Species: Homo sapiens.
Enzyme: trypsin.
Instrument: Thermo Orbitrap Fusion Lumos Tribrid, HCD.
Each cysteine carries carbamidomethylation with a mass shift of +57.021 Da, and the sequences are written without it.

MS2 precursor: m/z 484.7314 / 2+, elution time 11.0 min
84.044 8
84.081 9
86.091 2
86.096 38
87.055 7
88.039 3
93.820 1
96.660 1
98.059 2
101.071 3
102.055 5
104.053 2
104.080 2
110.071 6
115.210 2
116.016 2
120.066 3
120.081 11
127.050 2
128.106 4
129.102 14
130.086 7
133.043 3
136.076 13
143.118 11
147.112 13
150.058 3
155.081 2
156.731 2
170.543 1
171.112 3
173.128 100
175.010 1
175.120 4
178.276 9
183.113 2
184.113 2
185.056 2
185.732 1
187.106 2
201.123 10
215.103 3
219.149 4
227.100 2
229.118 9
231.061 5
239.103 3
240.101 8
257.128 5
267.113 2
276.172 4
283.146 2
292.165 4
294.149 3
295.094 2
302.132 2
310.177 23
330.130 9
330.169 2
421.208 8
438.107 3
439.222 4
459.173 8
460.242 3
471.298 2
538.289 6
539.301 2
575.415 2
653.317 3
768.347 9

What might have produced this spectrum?
SLDDVEYK
Match confidence: 99%

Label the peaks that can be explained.
84.044: immonium E-H2O, 84.081: immonium K-NH3, 86.096: immonium L/I, 88.039: immonium D, 102.055: immonium E, 129.102: y1-H2O, 130.086: y1-NH3, 136.076: immonium Y, 147.112: y1, 173.128: a2, 183.113: b2-H2O, 187.106: internal DV-CO, 201.123: b2, 215.103: internal DV, 229.118: internal LD, 231.061: internal DD, 292.165: y2-H2O, 310.177: y2, 330.130: internal DDV, 421.208: y3-H2O, 439.222: y3, 459.173: internal DDVE, 538.289: y4, 653.317: y5, 768.347: y6

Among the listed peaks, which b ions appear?
b2.

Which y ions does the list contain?
y1, y2, y3, y4, y5 and y6.